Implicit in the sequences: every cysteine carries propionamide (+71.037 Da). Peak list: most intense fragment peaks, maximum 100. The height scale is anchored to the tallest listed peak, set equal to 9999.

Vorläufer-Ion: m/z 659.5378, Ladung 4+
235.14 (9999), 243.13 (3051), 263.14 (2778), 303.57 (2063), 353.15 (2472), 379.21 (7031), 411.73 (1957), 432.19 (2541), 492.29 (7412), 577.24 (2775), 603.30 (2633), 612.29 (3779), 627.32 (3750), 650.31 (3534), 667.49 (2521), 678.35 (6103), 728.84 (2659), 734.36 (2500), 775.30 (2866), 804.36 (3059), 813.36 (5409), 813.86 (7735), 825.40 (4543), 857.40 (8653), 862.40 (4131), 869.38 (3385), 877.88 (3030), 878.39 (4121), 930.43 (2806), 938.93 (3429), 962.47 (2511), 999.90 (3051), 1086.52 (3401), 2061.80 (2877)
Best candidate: QAQHEESAEGETDHSGYTGELGFR (90%)
Modified residues: none | Precursor mass error: +0.1 ppm | Explained intensity: 51% | Protein: Ubiquitin recognition factor in ER-associated degradation protein 1 (UFD1, A0A3Q1N3E8) | Residues whose order the peaks leave open: Q1-A8, G10-D13, S15-T18, G19-E20, G22-R24
Identified fragments: y3 at 379.21, y4 at 492.29, y6 at 678.35, y10 at 1086.52, y11^2+ at 612.29, y15^2+ at 813.36, y16^2+ at 877.88, b14^2+ at 775.30, y15-H2O^2+ at 804.36, y16-NH3^2+ at 869.38, b5-NH3 at 577.24, b6-H2O^2+ at 353.15, b8-H2O^2+ at 432.19, EL internal at 243.13, y15^2+ iso1 at 813.86, y16^2+ iso1 at 878.39

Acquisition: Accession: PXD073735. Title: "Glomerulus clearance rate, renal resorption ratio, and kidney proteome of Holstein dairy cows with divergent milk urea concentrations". Source species: Bos taurus. The sample: strain: German Holstein; material: kidney cortex and medulla; medium: total mixed ration, 15% crude protein. Protease: trypsin. MS instrument: Q Exactive HF.